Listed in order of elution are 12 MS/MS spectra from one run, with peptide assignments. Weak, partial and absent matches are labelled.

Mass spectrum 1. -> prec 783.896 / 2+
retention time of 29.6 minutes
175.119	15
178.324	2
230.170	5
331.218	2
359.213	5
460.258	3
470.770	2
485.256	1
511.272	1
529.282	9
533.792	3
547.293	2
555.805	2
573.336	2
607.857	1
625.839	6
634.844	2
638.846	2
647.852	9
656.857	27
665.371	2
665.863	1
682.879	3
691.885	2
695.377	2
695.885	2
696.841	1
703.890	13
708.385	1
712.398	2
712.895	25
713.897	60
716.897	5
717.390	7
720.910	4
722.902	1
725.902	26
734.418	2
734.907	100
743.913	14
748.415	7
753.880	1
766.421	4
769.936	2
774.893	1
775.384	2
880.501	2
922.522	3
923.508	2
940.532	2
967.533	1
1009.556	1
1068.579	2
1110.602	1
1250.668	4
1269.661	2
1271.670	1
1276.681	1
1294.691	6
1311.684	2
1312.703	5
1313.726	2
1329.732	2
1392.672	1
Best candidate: (+229.16)-ETS(+79.97)PNRIGLDR
ID confidence: 95%
Intensity explained: 41% | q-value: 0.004
Peak identities:
175.119 y(1)
230.170 intact tag
331.218 a(1)
359.213 b(1)
460.258 b(2)
470.770 y(8)++
529.282 b(3)-H3PO4
533.792 b(8)-H3PO4++
555.805 y(10)-H3PO4++
573.336 y(5)
647.852 b(10)-H3PO4++
696.841 b(10)++
734.907 parent-H3PO4++
774.893 parent-H2O++
775.384 parent-NH3++
922.522 y(8)-H2O
923.508 y(8)-NH3
940.532 y(8)
1009.556 b(7)-H3PO4
1110.602 y(10)-H3PO4
1294.691 b(10)-H3PO4
1392.672 b(10)

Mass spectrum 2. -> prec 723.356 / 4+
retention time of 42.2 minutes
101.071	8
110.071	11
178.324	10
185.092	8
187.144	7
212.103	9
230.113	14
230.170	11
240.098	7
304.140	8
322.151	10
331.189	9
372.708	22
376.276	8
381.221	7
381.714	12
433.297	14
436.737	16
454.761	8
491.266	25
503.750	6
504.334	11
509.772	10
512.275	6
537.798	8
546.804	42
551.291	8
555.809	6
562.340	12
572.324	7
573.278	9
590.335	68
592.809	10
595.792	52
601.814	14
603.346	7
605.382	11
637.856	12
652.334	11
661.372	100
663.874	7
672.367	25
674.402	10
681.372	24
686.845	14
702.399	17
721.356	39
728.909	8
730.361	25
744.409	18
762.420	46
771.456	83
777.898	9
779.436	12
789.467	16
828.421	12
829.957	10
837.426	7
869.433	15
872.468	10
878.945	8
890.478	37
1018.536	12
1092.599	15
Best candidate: (+229.16)-SSSVATQQTTLSS(+79.97)IPSHPS(+79.97)TAGK(+229.16)
ID confidence: 85%
Alternative assignments: (+229.16)-SSSVATQQTTLS(+79.97)SIPSHPS(+79.97)TAGK(+229.16), probability 5%
Intensity explained: 68% | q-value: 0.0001
Peak identities (best match):
101.071 Q immonium
110.071 H immonium
185.092 internal PS
212.103 internal TQ-H2O
230.113 internal TQ
230.170 intact tag
304.140 internal PSH-H2O
322.151 internal PSH
376.276 y(1)
433.297 y(2)
454.761 y(7)-H3PO4++
491.266 b(3)
503.750 y(7)++
504.334 y(3)
546.804 y(9)-H3PO4++
562.340 a(4)
572.324 b(4)-H2O
590.335 b(4)
595.792 y(9)++
603.346 y(10)-H3PO4++
605.382 y(4)
652.334 y(10)++
661.372 b(5)
674.402 y(5)-H3PO4
686.845 y(11)-H3PO4++
730.361 y(12)-H3PO4++
744.409 b(6)-H2O
762.420 b(6)
771.456 y(6)-H3PO4
837.426 y(14)-H3PO4++
869.433 y(6)
872.468 b(7)-H2O
890.478 b(7)
1018.536 b(8)
1092.599 y(9)-H3PO4

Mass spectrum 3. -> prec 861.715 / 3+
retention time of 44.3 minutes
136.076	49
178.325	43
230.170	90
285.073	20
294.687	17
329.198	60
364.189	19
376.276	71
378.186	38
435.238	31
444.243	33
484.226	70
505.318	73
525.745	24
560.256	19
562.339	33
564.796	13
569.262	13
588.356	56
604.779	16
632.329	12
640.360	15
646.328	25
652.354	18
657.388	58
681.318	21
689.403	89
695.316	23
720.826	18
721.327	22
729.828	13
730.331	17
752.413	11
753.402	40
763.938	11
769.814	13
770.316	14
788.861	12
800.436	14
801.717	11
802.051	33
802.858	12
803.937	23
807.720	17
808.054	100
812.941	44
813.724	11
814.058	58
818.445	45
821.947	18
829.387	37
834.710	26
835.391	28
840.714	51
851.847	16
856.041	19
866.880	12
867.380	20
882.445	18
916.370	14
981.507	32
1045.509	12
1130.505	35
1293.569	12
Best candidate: (+229.16)-TTRS(+79.97)PDTSAYC(+45.99)YETM(+15.99)EK(+229.16)
ID confidence: 98%
Intensity explained: 61%
Peak identities:
136.076 Y immonium
230.170 intact tag
294.687 b(3)++
329.198 b(4)-H3PO4++
376.276 y(1)
378.186 b(4)++
435.238 b(6)-H3PO4++
484.226 b(6)++
505.318 y(2)
525.745 b(7)-H2O++
564.796 b(9)-H3PO4++
569.262 b(8)-H2O++
588.356 y(3)-CH4SO
604.779 b(9)-H2O++
646.328 b(10)-H3PO4++
652.354 y(3)
657.388 b(4)-H3PO4
689.403 y(4)-CH4SO
695.316 b(10)++
720.826 b(11)-H3PO4++
721.327 b(11)-H3PO4++ M+1
753.402 y(4)
769.814 b(11)++
770.316 b(11)++ M+1
818.445 y(5)-CH4SO
835.391 b(5)-NH3
856.041 parent-NH3+++
866.880 b(13)-H3PO4++
867.380 b(13)-H3PO4++ M+1
882.445 y(5)
981.507 y(6)-CH4SO
1045.509 y(6)
1130.505 y(7)-CH4SO
1293.569 y(8)-CH4SO

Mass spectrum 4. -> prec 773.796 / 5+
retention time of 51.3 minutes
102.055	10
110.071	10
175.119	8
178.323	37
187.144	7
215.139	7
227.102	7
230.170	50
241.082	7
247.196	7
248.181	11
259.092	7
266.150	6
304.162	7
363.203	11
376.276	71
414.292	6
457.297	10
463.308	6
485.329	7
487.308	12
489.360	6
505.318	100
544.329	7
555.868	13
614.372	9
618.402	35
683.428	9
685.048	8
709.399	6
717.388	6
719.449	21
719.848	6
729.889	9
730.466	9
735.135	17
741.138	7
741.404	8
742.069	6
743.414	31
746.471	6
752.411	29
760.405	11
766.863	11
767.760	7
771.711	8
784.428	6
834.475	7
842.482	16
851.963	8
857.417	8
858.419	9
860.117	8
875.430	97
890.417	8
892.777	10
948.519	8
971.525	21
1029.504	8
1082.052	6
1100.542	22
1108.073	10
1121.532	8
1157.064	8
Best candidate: (+229.16)-GAVSSEDPGAPHES(+79.97)PVK(+229.16)EPPPALENDTLEK(+229.16)
ID confidence: 90%
Intensity explained: 61% | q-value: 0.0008
Peak identities:
102.055 E immonium
110.071 H immonium
187.144 internal TL-CO
215.139 internal TL
227.102 internal EP
230.170 intact tag
266.150 internal PPA
363.203 internal PPPA
376.276 y(1)
457.297 b(3)
487.308 y(2)-H2O
505.318 y(2)
544.329 b(4)
618.402 y(3)
683.428 internal PVK(+229.16)E
719.449 y(4)
760.405 b(6)
766.863 b(14)-H3PO4++
771.711 b(18)+++
834.475 y(5)
857.417 b(7)-H2O
858.419 b(7)-H2O M+1
875.430 b(7)
948.519 y(6)
1029.504 b(9)
1100.542 b(10)
1108.073 b(18)-H3PO4++
1157.064 b(18)++
Further peaks fit a co-eluting peptide: (+229.16)-ALAEEVEVQDGPNDDGEMFMRPGK(+229.16) [z=4] - b(2) 414.292, b(3) 485.329, b(4) 614.372, b(5) 743.414, b(6) 842.482, b(7) 971.525

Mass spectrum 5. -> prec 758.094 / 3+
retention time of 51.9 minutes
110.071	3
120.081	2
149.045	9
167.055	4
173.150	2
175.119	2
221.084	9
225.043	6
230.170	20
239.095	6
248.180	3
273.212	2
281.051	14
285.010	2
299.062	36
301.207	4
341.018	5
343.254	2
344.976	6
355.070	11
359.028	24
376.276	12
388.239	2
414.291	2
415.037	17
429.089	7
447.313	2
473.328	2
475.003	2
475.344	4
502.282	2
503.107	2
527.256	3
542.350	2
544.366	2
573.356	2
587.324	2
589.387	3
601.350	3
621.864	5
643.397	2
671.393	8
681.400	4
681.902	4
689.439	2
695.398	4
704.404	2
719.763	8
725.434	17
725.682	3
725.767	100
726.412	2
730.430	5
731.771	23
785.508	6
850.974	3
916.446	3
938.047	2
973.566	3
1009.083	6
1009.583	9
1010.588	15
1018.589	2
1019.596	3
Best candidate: (+229.16)-ASNVAGS(+79.97)K(+229.16)SFPVNVK(+229.16)
ID confidence: 65%
Alternative assignments: (+229.16)-ASNVAGSK(+229.16)S(+79.97)FPVNVK(+229.16), probability 25%
Peak identities (best match):
120.081 F immonium
230.170 intact tag
273.212 a(1)
301.207 b(1)
376.276 y(1)
388.239 b(2)
475.344 y(2)
502.282 b(3)
573.356 a(4)
589.387 y(3)
601.350 b(4)
621.864 b(9)-H3PO4++
695.398 b(10)-H3PO4++
725.434 parent-H3PO4+++
785.508 y(5)

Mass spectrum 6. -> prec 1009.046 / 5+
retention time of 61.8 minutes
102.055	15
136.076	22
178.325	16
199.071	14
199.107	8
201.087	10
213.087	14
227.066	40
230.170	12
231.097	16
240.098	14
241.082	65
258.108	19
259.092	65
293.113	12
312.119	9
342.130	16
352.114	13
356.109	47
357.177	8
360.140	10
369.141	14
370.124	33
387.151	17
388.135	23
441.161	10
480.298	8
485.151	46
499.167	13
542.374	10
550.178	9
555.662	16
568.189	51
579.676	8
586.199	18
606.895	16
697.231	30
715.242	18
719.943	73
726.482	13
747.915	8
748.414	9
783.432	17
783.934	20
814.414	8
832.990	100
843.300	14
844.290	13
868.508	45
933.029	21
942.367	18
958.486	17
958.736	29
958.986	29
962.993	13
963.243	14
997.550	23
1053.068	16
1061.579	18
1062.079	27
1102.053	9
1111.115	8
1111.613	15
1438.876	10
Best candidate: (+42.01)-S(+79.97)DEETEQVEEQYEEEEEAQEEEVQEEAPEPEEK(+229.16)PRPK(+229.16)
ID confidence: 90%
Intensity explained: 73% | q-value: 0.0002
Peak identities:
102.055 E immonium
136.076 Y immonium
201.087 internal EA
213.087 internal ET-H2O
227.066 b(2)-H3PO4
230.170 intact tag
231.097 internal ET
240.098 internal EQ-H2O
241.082 internal EE-H2O
258.108 internal EQ
259.092 internal EE
293.113 internal YE
342.130 internal EET-H2O
356.109 b(3)-H3PO4
357.177 internal EQV
360.140 internal EET
369.141 internal EEQ-H2O
370.124 internal EEE-H2O
387.151 internal EEQ
388.135 internal EEE
480.298 y(8)+++
485.151 b(4)-H3PO4
542.374 y(5)++
555.662 y(10)+++
586.199 b(5)-H3PO4
606.895 y(6)++
715.242 b(6)-H3PO4
719.943 y(8)++
726.482 y(4)
832.990 y(10)++
843.300 b(7)-H3PO4
868.508 y(11)++
933.029 y(12)++
942.367 b(8)-H3PO4
997.550 y(13)++
1053.068 y(14)-NH3++
1061.579 y(14)++
1062.079 y(14)++ M+1
1111.115 y(15)++
1111.613 y(15)++ M+1
1438.876 y(8)

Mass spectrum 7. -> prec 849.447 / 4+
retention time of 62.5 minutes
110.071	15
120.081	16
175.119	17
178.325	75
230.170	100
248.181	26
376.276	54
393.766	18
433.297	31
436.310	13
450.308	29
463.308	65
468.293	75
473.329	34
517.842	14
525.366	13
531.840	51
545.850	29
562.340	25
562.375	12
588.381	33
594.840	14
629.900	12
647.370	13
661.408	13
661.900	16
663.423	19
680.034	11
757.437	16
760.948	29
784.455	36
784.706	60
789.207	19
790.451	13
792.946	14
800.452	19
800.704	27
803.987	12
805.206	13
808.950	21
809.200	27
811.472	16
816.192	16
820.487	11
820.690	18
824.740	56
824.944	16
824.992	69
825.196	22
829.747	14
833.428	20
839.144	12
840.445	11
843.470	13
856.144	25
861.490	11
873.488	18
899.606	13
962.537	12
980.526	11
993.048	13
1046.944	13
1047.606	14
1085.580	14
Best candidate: (+229.16)-K(+229.16)QALYLM(+15.99)FDTPQES(+79.97)PVK(+229.16)S(+79.97)PPVR
ID confidence: 85%
Intensity explained: 30% | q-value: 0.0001
Peak identities:
120.081 F immonium
175.119 y(1)
230.170 intact tag
393.766 b(3)++
450.308 b(4)++
468.293 y(4)
531.840 b(5)++
545.850 y(8)-H3PO4++
588.381 b(6)++
594.840 y(8)++
661.900 b(7)++
792.946 b(9)++
824.944 parent-H3PO4++++
825.196 parent-H3PO4++++ M+1
843.470 b(10)++
899.606 b(4)
Further peaks fit a co-eluting peptide: (+229.16)-K(+229.16)HILVINDSQFDDEGVYTAEVEGK(+229.16) [z=4] - y(1) 376.276, y(2) 433.297, y(3) 562.340, y(4) 661.408, y(5) 790.451, y(6) 861.490, y(7) 962.537

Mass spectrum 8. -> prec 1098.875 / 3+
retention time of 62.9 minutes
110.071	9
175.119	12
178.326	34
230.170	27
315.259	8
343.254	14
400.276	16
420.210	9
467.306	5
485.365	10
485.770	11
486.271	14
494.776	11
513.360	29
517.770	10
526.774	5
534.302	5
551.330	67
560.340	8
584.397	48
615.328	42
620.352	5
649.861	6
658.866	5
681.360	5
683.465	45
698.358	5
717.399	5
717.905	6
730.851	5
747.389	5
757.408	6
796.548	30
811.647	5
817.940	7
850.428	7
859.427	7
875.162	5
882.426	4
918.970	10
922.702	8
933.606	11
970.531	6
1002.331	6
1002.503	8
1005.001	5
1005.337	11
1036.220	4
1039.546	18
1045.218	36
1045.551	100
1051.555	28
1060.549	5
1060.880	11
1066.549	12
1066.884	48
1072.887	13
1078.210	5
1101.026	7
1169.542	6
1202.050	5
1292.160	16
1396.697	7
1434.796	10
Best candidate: (+229.16)-LGIAVIHGEAQDAESDLVDGRHS(+79.97)PPM(+15.99)VR
ID confidence: 85%
Intensity explained: 43%
Peak identities:
110.071 H immonium
175.119 y(1)
230.170 intact tag
315.259 a(1)
343.254 b(1)
400.276 b(2)
467.306 b(7)++
485.365 a(3)
513.360 b(3)
517.770 y(9)-H3PO4++
551.330 b(9)-H2O++
560.340 b(9)++
584.397 b(4)
615.328 y(5)
681.360 y(12)-H3PO4++
683.465 b(5)
717.399 b(12)++
717.905 b(12)++ M+1
796.548 b(6)
882.426 y(16)-H3PO4++
933.606 b(7)

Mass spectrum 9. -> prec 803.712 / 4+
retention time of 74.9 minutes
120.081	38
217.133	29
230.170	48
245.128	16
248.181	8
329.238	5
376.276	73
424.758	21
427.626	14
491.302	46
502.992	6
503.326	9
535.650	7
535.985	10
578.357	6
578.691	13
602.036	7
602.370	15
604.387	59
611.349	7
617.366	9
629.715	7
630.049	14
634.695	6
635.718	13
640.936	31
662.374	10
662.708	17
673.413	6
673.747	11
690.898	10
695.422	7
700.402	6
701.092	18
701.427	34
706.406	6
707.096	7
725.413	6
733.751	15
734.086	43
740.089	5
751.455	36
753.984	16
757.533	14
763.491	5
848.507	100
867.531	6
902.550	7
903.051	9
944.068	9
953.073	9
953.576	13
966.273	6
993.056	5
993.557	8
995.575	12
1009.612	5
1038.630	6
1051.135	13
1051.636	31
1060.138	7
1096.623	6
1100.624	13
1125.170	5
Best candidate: (+229.16)-VAK(+229.16)PK(+229.16)S(+79.97)PEPEATLTFPFLDK(+229.16)
ID confidence: 99%
Intensity explained: 61%
Peak identities:
120.081 F immonium
217.133 internal FP-CO
230.170 intact tag
245.128 internal FP
329.238 b(1)
376.276 y(1)
424.758 y(5)++
491.302 y(2)
535.650 b(8)+++
535.985 b(8)+++ M+1
604.387 y(3)
634.695 b(11)+++
640.936 b(6)-H3PO4++
751.455 y(4)
753.984 b(8)-H3PO4++
757.533 b(3)
848.507 y(5)
902.550 b(11)-H3PO4++
903.051 b(11)-H3PO4++ M+1
953.073 b(12)-H3PO4++
953.576 b(12)-H3PO4++ M+1
993.056 b(12)-H2O++
993.557 b(12)-NH3++
995.575 y(6)
1009.612 b(13)-H3PO4++
1060.138 b(14)-H3PO4++
1096.623 y(7)
1100.624 b(14)-NH3++

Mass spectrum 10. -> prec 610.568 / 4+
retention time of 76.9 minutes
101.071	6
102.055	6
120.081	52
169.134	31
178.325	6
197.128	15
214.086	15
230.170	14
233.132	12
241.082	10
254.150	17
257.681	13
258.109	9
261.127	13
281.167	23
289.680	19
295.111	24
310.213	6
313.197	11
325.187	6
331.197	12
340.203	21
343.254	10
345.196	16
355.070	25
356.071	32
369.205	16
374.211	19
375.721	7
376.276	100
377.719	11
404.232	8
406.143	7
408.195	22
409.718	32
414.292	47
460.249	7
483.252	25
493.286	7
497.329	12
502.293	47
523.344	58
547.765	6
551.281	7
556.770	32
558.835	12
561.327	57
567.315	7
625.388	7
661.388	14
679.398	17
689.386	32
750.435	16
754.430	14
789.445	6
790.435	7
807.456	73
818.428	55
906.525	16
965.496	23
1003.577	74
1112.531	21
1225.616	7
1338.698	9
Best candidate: (+229.16)-LAM(+15.99)QEFM(+15.99)ILPVGAS(+79.97)SFK(+229.16)
ID confidence: 55%
Alternative assignments: (+229.16)-LAM(+15.99)QEFM(+15.99)ILPVGASS(+79.97)FK(+229.16), probability 40%
Peak identities (best match):
101.071 Q immonium
102.055 E immonium
120.081 F immonium
169.134 internal PV-CO
197.128 internal PV
230.170 intact tag
233.132 internal M(+15.99)I-CO
254.150 internal PVG
258.109 internal QE
261.127 internal M(+15.99)I
295.111 internal FM(+15.99)
310.213 internal LPV
325.187 internal PVGA
340.203 y(4)-H3PO4++
343.254 b(1)
374.211 internal M(+15.99)IL
375.721 y(5)-H3PO4++
376.276 y(1)
404.232 y(6)-H3PO4++
408.195 internal FM(+15.99)I
414.292 b(2)
497.329 b(3)-CH4SO
502.293 y(8)-H3PO4++
523.344 y(2)
551.281 y(8)++
558.835 y(9)-H3PO4++
561.327 b(3)
625.388 b(4)-CH4SO
661.388 a(4)
679.398 y(4)-H3PO4
689.386 b(4)
750.435 y(5)-H3PO4
754.430 b(5)-CH4SO
790.435 a(5)
807.456 y(6)-H3PO4
818.428 b(5)
906.525 y(7)-H3PO4
965.496 b(6)
1003.577 y(8)-H3PO4
1112.531 b(7)
1225.616 b(8)
1338.698 b(9)

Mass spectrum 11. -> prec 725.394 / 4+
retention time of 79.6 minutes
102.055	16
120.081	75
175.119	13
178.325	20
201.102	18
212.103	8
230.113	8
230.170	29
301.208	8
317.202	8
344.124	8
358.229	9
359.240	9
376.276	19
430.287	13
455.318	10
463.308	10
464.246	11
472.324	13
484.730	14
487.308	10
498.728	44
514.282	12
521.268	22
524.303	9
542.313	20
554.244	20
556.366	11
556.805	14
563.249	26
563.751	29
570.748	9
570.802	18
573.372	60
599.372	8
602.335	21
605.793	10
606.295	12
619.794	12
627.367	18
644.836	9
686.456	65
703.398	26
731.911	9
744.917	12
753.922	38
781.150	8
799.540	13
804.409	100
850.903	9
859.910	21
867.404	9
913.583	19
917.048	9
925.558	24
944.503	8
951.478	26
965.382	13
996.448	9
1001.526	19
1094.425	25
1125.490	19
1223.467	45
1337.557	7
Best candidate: (+229.16)-AGPSFDFPK(+229.16)TPSS(+79.97)QNLLTLLAR
ID confidence: 40%
Alternative assignments: (+229.16)-AGPSFDFPK(+229.16)TPS(+79.97)SQNLLTLLAR, probability 35%; (+229.16)-AGPSFDFPK(+229.16)T(+79.97)PSSQNLLTLLAR, probability 20%
Peak identities (best match):
120.081 F immonium
175.119 y(1)
230.170 intact tag
301.208 b(1)
358.229 b(2)
359.240 y(3)
455.318 internal PK(+229.16)
472.324 y(4)
524.303 b(4)-H2O
542.313 b(4)
556.366 internal PK(+229.16)T
573.372 y(5)
686.456 y(6)
703.398 b(9)++
744.917 b(10)-H2O++
753.922 b(10)++
799.540 y(7)
804.409 b(6)
913.583 y(8)
925.558 y(15)-H3PO4++
944.503 b(14)-H3PO4++
951.478 b(7)
1001.526 b(15)-H3PO4++

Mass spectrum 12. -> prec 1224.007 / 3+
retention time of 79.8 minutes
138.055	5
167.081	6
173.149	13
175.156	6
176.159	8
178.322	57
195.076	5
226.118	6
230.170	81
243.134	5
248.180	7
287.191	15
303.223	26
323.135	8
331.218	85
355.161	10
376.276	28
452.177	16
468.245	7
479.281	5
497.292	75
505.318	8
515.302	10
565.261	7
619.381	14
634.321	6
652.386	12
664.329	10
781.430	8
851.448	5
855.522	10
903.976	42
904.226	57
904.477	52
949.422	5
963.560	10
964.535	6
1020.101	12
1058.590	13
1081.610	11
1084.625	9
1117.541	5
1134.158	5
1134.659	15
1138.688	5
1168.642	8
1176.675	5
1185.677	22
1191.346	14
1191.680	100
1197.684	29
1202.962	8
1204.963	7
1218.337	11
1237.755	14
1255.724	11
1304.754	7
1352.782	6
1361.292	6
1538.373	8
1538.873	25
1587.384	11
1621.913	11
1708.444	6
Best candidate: (+229.16)-TPS(+79.97)PQEIVLEVELSEK(+229.16)DVK(+229.16)EFEK(+229.16)
ID confidence: 99%
Intensity explained: 47% | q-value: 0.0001
Peak identities:
230.170 intact tag
303.223 a(1)
331.218 b(1)
355.161 internal PQE
376.276 y(1)
468.245 internal PQEI
497.292 b(3)-H3PO4
505.318 y(2)
619.381 y(6)++
652.386 y(3)
781.430 y(4)
851.448 b(6)-H3PO4
855.522 y(8)++
949.422 b(6)
963.560 y(10)++
964.535 b(7)-H3PO4
1020.101 y(11)++
1084.625 y(12)++
1134.158 y(13)++
1134.659 y(13)++ M+1
1138.688 y(5)
1176.675 b(9)-H3PO4
1191.346 parent-H3PO4+++
1218.337 parent-NH3+++
1237.755 y(6)
1304.754 y(16)++
1352.782 y(7)
1361.292 y(17)++
1538.373 y(20)++
1538.873 y(20)++ M+1

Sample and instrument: The sample was prepared from Mus musculus. Conditions of this sample: strain: C57BL/6J; material: quadriceps muscle; extract: TiO2 phosphopeptide enrichment (acetyl-lysine flow-through); sex: male; mixed groups: young, aged, aged + Corylin, pooled reference. Proteolysis was carried out with trypsin. The mass spectrometer was Orbitrap Fusion Lumos.